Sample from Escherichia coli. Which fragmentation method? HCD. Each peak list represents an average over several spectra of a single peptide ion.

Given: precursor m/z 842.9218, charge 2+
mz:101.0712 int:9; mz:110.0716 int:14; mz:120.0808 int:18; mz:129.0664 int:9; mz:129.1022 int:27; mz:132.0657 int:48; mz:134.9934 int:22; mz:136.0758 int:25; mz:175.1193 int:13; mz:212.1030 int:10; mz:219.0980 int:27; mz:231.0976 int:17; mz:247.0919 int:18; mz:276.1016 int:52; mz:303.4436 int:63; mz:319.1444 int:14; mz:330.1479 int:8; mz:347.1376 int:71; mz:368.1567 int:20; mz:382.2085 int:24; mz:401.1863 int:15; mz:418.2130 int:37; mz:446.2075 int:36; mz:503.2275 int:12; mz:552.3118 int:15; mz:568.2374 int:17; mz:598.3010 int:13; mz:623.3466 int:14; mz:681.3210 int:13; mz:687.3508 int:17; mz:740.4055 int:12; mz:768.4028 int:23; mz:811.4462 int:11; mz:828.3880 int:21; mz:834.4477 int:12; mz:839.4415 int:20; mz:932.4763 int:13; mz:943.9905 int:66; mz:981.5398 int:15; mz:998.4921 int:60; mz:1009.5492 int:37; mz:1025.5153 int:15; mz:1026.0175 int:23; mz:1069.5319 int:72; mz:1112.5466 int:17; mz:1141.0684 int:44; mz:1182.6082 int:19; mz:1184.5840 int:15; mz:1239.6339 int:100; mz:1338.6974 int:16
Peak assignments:
101.0712	a2
110.0716	immonium H
120.0808	immonium F
129.0664	b2
212.1030	b3-CH4SO
231.0976	y2
276.1016	b3
319.1444	a4
347.1376	b4
368.1567	y3
382.2085	b5-CH4SO
418.2130	a5
446.2075	b5
503.2275	b6
552.3118	b7-CH4SO
568.2374	y5
598.3010	b7-H2O
623.3466	b8-CH4SO
681.3210	y6
687.3508	b8
828.3880	y7
839.4415	b10-H2O
998.4921	y9
1069.5319	y10
1182.6082	y11
1239.6339	y12
1338.6974	y13
Possible sequences: {"AGM(ox)AVGLAGLFIEAHPD": 0.99}
Modifications: oxidation on M3
Chemical formula: C75H117N19O23S
Cleavages seen: 12 of 16
From protein: 2-dehydro-3-deoxyphosphooctonate aldolase (kdsA, P0A715)
Position in protein: 227-243
Taxon: Escherichia coli